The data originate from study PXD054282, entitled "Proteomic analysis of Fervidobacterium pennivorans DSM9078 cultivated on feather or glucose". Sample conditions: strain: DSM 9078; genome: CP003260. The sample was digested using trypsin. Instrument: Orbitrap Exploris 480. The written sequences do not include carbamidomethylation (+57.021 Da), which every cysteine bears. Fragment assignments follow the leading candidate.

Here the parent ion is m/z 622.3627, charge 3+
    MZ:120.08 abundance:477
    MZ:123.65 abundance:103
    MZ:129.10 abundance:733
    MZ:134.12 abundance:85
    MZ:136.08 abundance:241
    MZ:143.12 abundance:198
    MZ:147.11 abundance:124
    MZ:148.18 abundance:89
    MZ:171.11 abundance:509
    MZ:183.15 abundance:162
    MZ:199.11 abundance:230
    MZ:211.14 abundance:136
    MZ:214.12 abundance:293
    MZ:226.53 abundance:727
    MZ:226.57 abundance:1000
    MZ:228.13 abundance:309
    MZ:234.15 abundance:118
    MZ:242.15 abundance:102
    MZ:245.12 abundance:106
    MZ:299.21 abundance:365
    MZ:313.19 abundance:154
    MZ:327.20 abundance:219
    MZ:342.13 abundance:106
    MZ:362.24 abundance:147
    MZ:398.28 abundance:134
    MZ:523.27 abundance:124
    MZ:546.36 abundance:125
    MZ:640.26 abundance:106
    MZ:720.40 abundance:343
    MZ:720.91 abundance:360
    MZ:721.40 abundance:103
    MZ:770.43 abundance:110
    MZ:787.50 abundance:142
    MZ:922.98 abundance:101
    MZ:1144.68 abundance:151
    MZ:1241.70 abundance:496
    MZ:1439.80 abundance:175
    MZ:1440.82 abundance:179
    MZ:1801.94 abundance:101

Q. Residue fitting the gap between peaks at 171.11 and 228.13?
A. The two peaks differ by 57.02; this matches glycine (G), residue mass 57.02.

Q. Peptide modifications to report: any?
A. Nope.

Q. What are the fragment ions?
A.
147.11	y1 +K
234.15	y2 +S
362.24	y3 +K
546.36	y5 +AL
787.50	y7 +LQ
1241.70	y11
1439.80	y13 +PT
720.40	y13++
171.11	b2 +LG
228.13	b3 +G
327.20	b4 +V
129.10	y1-H2O
143.12	a2
299.21	a4
214.12	internal-GGV
313.19	internal-LQA
342.13	internal-PDE
720.91	y13++ 13C
1440.82	y13 13C

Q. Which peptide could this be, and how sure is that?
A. LGGVVPTPDEILQALKSK
Probability: 99%

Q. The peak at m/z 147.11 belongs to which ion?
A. m/z 147.11: y1, the last residue (K), charge 1+.

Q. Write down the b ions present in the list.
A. b2, b3 and b4.